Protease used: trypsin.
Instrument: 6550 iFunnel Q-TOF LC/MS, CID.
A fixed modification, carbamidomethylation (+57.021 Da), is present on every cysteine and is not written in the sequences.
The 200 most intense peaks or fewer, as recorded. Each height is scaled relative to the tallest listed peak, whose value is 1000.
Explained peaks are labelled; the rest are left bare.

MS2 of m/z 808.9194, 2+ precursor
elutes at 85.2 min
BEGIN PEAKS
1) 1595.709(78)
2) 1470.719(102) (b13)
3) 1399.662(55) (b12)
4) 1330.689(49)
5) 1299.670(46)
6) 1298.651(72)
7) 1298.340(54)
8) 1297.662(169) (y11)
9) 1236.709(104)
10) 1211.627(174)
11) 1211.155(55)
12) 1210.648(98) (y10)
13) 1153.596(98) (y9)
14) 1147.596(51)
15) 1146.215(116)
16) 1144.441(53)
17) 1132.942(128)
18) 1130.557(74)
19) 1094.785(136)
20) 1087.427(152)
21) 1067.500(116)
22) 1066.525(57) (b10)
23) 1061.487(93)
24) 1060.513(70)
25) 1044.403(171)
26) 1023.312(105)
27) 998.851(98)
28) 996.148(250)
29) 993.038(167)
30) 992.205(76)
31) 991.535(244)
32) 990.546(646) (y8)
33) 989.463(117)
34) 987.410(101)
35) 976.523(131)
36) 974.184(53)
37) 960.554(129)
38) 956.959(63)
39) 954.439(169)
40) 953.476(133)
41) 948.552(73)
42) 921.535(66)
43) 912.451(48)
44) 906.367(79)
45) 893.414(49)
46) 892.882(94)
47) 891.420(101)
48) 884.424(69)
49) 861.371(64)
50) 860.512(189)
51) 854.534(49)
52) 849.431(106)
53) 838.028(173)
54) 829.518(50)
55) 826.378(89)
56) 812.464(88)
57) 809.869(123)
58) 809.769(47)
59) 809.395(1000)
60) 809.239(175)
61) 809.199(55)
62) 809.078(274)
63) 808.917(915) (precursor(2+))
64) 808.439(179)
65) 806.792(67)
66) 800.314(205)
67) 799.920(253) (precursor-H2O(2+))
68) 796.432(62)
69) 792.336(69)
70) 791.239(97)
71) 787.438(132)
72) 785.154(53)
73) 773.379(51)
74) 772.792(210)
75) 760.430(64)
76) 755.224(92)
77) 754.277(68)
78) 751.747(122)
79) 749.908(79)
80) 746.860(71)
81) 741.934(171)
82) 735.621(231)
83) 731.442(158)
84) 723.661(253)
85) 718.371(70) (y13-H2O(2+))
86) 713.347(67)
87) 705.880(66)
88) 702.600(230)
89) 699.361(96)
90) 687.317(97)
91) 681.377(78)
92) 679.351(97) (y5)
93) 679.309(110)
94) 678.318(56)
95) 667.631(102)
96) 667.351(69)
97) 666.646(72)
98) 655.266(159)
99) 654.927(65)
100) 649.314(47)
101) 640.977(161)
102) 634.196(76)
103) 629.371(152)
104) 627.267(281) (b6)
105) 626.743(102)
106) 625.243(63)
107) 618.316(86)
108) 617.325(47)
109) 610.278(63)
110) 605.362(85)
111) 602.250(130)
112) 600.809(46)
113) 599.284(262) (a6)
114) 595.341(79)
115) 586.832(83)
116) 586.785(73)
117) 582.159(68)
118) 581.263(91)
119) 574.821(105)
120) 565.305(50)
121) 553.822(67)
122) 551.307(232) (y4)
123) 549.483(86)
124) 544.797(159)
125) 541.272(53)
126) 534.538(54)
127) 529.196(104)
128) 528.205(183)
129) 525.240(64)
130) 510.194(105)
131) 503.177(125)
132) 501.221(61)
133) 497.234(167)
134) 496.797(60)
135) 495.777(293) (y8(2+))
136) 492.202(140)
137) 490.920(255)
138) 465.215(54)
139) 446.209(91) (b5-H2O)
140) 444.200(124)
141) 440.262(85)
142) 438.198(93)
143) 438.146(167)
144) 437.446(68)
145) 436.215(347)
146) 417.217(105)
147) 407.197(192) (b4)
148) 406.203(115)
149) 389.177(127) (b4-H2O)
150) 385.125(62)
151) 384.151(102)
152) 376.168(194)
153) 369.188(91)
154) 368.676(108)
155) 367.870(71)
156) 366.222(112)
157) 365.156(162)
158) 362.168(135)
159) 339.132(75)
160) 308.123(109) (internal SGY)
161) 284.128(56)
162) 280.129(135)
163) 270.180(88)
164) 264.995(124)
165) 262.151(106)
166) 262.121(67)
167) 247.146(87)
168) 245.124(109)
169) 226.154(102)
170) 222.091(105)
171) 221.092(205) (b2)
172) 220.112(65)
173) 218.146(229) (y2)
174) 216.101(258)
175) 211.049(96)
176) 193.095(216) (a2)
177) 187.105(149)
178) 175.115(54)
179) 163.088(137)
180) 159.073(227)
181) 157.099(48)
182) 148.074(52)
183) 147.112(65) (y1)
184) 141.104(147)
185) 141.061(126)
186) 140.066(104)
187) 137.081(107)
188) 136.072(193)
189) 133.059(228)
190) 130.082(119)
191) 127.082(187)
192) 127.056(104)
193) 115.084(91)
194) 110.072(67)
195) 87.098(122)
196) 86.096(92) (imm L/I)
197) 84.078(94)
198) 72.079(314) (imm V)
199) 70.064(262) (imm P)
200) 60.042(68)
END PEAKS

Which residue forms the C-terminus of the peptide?
It is lysine (K).

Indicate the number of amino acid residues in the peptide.
Residue count: 14.

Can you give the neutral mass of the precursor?
Using (m/z − 1.00728) × 2, the mass is 1615.824 Da.

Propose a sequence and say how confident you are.
YGVSGYPTIQWFAK (90%)

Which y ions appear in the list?
y1, y2, y4, y5, y8, y9, y10 and y11.